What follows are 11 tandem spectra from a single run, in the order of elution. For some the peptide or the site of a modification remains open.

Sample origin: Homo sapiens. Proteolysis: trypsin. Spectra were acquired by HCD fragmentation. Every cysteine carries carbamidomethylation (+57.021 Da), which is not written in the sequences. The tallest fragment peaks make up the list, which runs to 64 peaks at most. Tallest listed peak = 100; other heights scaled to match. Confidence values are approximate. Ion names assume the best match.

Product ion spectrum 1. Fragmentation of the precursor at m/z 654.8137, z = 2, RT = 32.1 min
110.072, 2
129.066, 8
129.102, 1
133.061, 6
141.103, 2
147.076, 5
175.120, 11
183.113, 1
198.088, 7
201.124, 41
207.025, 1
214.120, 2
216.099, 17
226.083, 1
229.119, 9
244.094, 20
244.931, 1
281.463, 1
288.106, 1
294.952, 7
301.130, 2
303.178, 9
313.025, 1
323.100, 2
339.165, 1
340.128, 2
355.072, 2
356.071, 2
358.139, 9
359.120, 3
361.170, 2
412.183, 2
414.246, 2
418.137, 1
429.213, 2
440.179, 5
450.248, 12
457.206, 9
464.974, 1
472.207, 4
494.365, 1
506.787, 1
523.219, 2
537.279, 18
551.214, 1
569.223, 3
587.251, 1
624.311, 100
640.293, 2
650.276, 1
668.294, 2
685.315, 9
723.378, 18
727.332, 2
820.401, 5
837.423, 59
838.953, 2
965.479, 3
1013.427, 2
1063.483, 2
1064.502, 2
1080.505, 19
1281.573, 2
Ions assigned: y1 +R 175.120; y2 +Q 303.178; y3 +F 450.248; y4 +S 537.279; y5 +S 624.311; y6 +V 723.378; y7 +N 837.423; y8 +Q 965.479; y9 +N(+0.98) 1080.505; b2 +DL 229.119; b4 +N(+0.98)Q 472.207; b6 +NV 685.315; y7-NH3 820.401; y9-NH3 1063.483; b5-NH3 569.223; b6-NH3 668.294; a2 201.124; int(NV) 214.120; int(N(+0.98)Q-CO) 216.099; int(N(+0.98)Q) 244.094; int(N(+0.98)QN) 358.139; int(QNVS) 429.213; int(N(+0.98)QNV) 457.206
Likeliest peptide: DLN(+0.98)QNVSSFQR
How sure: probable

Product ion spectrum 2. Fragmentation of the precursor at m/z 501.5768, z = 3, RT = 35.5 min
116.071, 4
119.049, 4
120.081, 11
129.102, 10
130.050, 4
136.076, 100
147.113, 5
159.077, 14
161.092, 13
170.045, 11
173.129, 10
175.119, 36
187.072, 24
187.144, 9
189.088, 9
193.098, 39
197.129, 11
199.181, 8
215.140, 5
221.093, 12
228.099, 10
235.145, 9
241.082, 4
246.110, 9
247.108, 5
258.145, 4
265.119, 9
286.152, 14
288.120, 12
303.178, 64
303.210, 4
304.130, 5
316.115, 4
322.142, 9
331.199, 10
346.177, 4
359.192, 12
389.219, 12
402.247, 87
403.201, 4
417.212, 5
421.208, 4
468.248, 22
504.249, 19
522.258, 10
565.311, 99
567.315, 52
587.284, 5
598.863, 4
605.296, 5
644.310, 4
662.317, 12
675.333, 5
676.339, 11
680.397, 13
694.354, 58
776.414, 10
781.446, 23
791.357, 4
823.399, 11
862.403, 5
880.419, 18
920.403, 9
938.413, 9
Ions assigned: y1 +R 175.119; y2 +Q 303.178; y3 +V 402.247; y4 +Y 565.311; y5 +E 694.354; y6 +Q(+0.98) 823.399; y7 +G 880.419; b2 +TS 189.088; b3 +G 246.110; b4 +L 359.192; b5 +Y 522.258; b9 938.413; y2-NH3 286.152; y5-H2O 676.339; y6-H2O^2 403.201; y7-H2O 862.403; b3-H2O 228.099; b5-H2O 504.249; b6-H2O 605.296; b7-H2O 662.317; b8-H2O 791.357; b9-H2O 920.403; a2 161.092; a4 331.199; int(TG) 159.077; int(GQ(+0.98)) 187.072; int(YT-H2O) 247.108; int(SGL) 258.145; int(YT) 265.119; int(TGQ(+0.98)) 288.120; int(YTG-H2O) 304.130; int(GQ(+0.98)E) 316.115; int(YTG) 322.142; int(SGLY) 421.208; imm. Y 136.076
Likeliest peptide: TSGLYTGQ(+0.98)EYVQR
How sure: confident

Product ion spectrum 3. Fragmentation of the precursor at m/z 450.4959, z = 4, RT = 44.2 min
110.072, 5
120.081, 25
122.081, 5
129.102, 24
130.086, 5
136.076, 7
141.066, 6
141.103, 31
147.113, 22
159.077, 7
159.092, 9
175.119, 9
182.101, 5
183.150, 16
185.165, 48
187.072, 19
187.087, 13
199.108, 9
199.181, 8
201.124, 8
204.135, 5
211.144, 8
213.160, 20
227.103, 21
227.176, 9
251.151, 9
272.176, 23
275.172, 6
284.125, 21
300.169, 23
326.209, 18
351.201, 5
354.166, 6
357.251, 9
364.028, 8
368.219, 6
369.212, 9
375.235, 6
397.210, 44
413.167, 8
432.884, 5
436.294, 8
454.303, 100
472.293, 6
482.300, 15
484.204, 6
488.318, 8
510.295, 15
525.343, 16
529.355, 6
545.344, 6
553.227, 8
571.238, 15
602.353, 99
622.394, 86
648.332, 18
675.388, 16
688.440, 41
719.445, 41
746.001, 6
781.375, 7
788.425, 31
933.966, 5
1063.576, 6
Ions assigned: y1 +K 147.113; y3 +PL 357.251; y4 +P 454.303; y5 +A 525.343; y6 +P 622.394; y7 +P 719.445; y11 1063.576; b2 +AD 187.072; b4 +IP 397.210; b5 +L 510.295; y1-H2O 129.102; y1-NH3 130.086; y4-H2O 436.294; a2 159.077; a4 369.212; a5 482.300; int(PEG) 284.125; int(PEGE) 413.167; int(PEGEA) 484.204; int(PEGEAS) 571.238
Likeliest peptide: ADIPLPEGEASPPAPPLK
How sure: probable

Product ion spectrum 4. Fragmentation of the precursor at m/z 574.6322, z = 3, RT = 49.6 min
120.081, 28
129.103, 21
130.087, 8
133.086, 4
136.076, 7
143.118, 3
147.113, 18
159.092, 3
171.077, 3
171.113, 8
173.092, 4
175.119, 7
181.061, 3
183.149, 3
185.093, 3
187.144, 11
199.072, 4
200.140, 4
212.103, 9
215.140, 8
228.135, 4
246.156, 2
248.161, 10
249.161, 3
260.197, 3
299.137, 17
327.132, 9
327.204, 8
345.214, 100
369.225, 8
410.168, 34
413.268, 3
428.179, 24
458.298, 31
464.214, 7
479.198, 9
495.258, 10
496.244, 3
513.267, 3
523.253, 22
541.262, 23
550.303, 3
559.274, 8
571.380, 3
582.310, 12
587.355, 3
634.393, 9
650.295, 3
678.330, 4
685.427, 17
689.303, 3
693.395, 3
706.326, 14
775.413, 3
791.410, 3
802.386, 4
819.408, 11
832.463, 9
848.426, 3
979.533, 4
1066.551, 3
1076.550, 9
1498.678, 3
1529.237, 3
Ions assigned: y1 +K 147.113; y2 +T 248.161; y3 +P 345.214; y4 +I 458.298; y5 +I 571.380; y6 +N 685.427; y7 +M(+15.99) 832.463; y8 +F 979.533; y10^2 +PS 582.310; b6 559.274; y1-H2O 129.103; y1-NH3 130.087; y3-H2O 327.204; b2-H2O 199.072; b4-H2O 327.132; b5-H2O 428.179; b6-H2O 541.262; int(AT) 173.092; int(PS) 185.093; int(TI-CO) 187.144; int(NI-CO) 200.140; int(TI) 215.140; int(NI) 228.135; int(PSFM(+15.99)) 479.198; int(PSFM(+15.99)NI) 706.326; imm. F 120.081
Likeliest peptide: ESGATIPSFM(+15.99)NIIPTK
How sure: confident

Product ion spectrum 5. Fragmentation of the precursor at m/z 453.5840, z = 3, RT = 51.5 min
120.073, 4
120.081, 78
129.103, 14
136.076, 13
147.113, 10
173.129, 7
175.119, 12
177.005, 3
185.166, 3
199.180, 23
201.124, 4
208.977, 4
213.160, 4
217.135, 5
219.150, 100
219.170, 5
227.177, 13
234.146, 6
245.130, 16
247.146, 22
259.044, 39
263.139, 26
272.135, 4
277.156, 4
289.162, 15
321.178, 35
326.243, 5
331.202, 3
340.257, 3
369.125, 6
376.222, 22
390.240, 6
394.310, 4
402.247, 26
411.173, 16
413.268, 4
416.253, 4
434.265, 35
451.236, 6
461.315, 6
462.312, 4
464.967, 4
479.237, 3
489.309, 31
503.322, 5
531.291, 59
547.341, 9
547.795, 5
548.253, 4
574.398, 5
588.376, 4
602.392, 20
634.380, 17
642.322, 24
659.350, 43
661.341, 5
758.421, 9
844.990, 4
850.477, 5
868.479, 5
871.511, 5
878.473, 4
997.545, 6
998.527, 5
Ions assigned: y1 +K 147.113; y2 +S 234.146; y3 +S 321.178; y4 +L 434.265; y5 +L 547.341; y6 +S 634.380; y8 +SF 868.479; b2 +FV 247.146; y1-H2O 129.103; y4-H2O 416.253; y8-H2O 850.477; y9-H2O 997.545; y9-NH3 998.527; y10-H2O^2 547.795; a2 219.150; imm. F 120.081
Likeliest peptide: FVPFSFSLLSSK
How sure: confident

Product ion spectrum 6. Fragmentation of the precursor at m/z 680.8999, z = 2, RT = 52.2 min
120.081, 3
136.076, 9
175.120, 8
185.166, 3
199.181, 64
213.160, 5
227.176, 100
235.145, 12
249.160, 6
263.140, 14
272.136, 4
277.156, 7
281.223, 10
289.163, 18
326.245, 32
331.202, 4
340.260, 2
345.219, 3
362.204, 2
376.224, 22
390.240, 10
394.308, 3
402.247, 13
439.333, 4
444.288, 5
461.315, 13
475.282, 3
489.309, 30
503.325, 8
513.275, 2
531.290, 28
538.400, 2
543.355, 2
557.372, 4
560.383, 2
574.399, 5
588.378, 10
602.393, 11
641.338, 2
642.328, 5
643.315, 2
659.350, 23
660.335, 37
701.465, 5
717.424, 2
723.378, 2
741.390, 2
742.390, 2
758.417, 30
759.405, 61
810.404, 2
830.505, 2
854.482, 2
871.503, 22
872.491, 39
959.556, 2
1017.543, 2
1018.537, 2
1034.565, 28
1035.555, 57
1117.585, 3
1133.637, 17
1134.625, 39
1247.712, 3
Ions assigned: y1 +R 175.120; y2 +N 289.163; y3 +I 402.247; y4 +E 531.290; y5 +Q(+0.98) 660.335; y6 +V 759.405; y7 +L 872.491; y8 +Y 1035.555; y9 +V 1134.625; y10 +L 1247.712; b2 +IL 227.176; b3 +V 326.245; b4 +Y 489.309; b5 +L 602.393; b6 +V 701.465; b7 +Q(+0.98) 830.505; b8 +E 959.556; y2-NH3 272.136; y4-H2O 513.275; y5-H2O 642.328; y5-NH3 643.315; y6-H2O 741.390; y7-H2O 854.482; y8-H2O 1017.543; y9-NH3 1117.585; a2 199.181; a4 461.315; a5 574.399; int(LV-CO) 185.166; int(LV) 213.160; int(VY-CO) 235.145; int(YL-CO) 249.160; int(VY) 263.140; int(YL) 277.156; int(LVY) 376.224; imm. Y 136.076
Likeliest peptide: ILVYLVQ(+0.98)EINR
How sure: confident

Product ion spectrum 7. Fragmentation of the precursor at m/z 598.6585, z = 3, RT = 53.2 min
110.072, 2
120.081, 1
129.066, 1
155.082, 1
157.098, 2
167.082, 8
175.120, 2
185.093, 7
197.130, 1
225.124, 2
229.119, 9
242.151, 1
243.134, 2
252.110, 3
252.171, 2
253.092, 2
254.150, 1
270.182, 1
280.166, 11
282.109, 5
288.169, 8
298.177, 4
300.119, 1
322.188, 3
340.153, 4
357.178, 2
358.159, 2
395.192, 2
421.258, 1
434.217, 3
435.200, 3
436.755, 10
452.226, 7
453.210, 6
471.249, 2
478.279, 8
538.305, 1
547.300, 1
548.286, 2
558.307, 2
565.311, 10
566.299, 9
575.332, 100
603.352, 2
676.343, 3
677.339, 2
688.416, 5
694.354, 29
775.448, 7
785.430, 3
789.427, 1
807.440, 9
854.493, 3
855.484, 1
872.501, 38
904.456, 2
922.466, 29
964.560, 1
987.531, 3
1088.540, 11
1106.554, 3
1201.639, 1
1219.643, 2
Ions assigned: y1 +R 175.120; y2 +F 322.188; y3 +V 421.258; y4 +G 478.279; y5 +P 575.332; y5^2 288.169; y6 +I 688.416; y7 +S 775.448; y8 +P 872.501; y8^2 436.755; y9 +D 987.531; b2 +HN 252.110; b4 +SI 452.226; b5 +L 565.311; b6 +Q(+0.98) 694.354; b7 +L 807.440; b8 +D 922.466; b10 +PS 1106.554; b11 +I 1219.643; y5-NH3 558.307; y8-H2O 854.493; b4-H2O 434.217; b4-NH3 435.200; b5-H2O 547.300; b5-NH3 548.286; b6-H2O 676.343; b7-H2O 789.427; b8-H2O 904.456; b10-H2O 1088.540; int(PG) 155.082; int(GV) 157.098; int(PS-H2O) 167.082; int(PS) 185.093; int(LD) 229.119; int(LQ(+0.98)) 243.134; int(PGV) 254.150; int(PSI-H2O) 280.166; int(DPS-H2O) 282.109; int(PSI) 298.177; int(DPS) 300.119; int(Q(+0.98)LD) 358.159; int(LQ(+0.98)LD) 471.249; imm. H 110.072; imm. F 120.081
Likeliest peptide: HNSILQ(+0.98)LDPSIPGVFR
How sure: probable
Runners-up: HN(+0.98)SILQLDPSIPGVFR (unlikely)
Localization is not certain.

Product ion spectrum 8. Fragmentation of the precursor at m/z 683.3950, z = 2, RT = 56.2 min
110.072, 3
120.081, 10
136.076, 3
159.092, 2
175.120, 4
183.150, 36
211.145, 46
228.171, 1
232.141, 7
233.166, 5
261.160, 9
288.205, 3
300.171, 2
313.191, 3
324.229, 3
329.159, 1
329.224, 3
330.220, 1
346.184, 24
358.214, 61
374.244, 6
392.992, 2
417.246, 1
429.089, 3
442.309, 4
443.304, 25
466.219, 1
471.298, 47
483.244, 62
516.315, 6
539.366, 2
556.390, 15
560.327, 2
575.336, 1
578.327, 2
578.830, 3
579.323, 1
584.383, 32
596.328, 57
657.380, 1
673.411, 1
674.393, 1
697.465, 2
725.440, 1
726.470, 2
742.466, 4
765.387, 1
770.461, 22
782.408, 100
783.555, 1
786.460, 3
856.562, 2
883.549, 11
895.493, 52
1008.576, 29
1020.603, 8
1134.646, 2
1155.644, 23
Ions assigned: y1 +R 175.120; y2 +G 232.141; y3 +N 346.184; y4 +H 483.244; y5 +L 596.328; y6 +W 782.408; y7 +L 895.493; y8 +L 1008.576; y9 +F 1155.644; y9^2 578.327; b2 +PL 211.145; b3 +F 358.214; b4 +L 471.298; b5 +L 584.383; b6 +W 770.461; b7 +L 883.549; b8 +H 1020.603; b9 +N 1134.646; y3-NH3 329.159; y4-NH3 466.219; y6-NH3 765.387; a2 183.150; a3 330.220; a4 443.304; a5 556.390; a6 742.466; parent-H2O^2 674.393; int(LF-CO) 233.166; int(LF) 261.160; int(LW) 300.171; int(LFL) 374.244; int(FLLW) 560.327; imm. H 110.072; imm. F 120.081; imm. W 159.092
Likeliest peptide: PLFLLWLHNGR
How sure: confident

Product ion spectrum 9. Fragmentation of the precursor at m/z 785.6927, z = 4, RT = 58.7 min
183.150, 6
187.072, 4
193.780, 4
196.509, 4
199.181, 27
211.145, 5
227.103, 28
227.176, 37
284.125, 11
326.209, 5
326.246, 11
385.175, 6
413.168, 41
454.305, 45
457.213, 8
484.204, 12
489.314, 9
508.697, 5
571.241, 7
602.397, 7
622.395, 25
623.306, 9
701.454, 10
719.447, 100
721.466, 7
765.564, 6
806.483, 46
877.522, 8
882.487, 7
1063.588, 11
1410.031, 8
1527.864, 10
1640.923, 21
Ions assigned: y4 454.305; y6 +PA 622.395; y7 +P 719.447; y8 +S 806.483; y9 +A 877.522; y11 +GE 1063.588; b2 +IL 227.176; b3 +V 326.246; b4 +Y 489.314; b5 +L 602.397; b6 +V 701.454; b13 1527.864; b14 +I 1640.923; a2 199.181; int(IP-CO) 183.150; int(AD) 187.072; int(IP) 211.145; int(PE) 227.103; int(PEG) 284.125; int(EASP) 385.175; int(PEGE) 413.168; int(PEGEA) 484.204; int(PEGEAS) 571.241; int(PLPEGE) 623.306
Likeliest peptide: ILVYLVQEINRADIPLPEGEASPPAPPLK
How sure: probable

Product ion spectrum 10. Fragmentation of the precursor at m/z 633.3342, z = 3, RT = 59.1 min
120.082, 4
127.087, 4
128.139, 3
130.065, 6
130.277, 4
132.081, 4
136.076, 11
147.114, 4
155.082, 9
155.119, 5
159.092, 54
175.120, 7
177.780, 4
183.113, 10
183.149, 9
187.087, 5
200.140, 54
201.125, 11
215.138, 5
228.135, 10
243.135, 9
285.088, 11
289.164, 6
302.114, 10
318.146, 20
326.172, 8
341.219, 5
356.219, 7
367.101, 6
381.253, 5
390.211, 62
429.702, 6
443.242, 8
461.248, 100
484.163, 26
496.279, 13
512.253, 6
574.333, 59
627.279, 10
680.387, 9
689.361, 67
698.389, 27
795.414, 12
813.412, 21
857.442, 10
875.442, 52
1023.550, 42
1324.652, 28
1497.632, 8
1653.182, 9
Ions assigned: y1 +R 175.120; y2 +N 289.164; y3 +T 390.211; y4 +A 461.248; y5 +L 574.333; y6 +N(+0.98) 689.361; y7 +W 875.442; b2 +GP 155.082; b3 +Y 318.146; b7 698.389; b8 +D 813.412; b10 +PI 1023.550; b12 +WN(+0.98) 1324.652; y4-H2O 443.242; b7-H2O 680.387; b8-H2O 795.414; a2 127.087; int(WN(+0.98)) 302.114; int(IDP) 326.172; int(PLGI) 381.253; int(PLGID) 496.279; int(DPIW) 512.253; imm. Y 136.076; imm. W 159.092
Likeliest peptide: GPYPLGIDPIWN(+0.98)LATNR
How sure: confident

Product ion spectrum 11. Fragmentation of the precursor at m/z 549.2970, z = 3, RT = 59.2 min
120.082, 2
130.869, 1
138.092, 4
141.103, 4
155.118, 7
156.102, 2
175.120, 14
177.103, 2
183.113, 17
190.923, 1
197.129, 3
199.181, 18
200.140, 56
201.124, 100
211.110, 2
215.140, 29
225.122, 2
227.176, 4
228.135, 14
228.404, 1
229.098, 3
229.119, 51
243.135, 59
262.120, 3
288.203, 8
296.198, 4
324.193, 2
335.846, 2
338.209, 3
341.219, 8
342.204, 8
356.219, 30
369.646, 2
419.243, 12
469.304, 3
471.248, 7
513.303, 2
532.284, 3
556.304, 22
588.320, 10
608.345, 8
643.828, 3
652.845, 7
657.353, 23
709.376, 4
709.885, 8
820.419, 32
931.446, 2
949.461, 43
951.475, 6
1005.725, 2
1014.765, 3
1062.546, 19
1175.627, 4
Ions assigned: y1 +R 175.120; y2 +L 288.203; y3 +M 419.243; y4 +H 556.304; y5 +T 657.353; y6 +Y 820.419; y7 +E 949.461; y8 +I 1062.546; y9 +L 1175.627; y9^2 588.320; y10^2 +E 652.845; y11^2 +L 709.376; b2 +N(+0.98)L 229.119; b3 +L 342.204; b4 +E 471.248; y7-H2O 931.446; y10-H2O^2 643.828; b2-H2O 211.110; b3-H2O 324.193; a2 201.124; int(LL-CO) 199.181; int(LE-CO) 215.140; int(LE-H2O) 225.122; int(LL) 227.176; int(LE) 243.135; int(LLE-H2O) 338.209; int(LLE) 356.219; int(LLEL) 469.304
Likeliest peptide: N(+0.98)LLELIEYTHMLR
How sure: likely
Runners-up: NLLELIEYTHMLR at M+1 (unlikely)
Deamidation and a 13C precursor both add about 1 Da.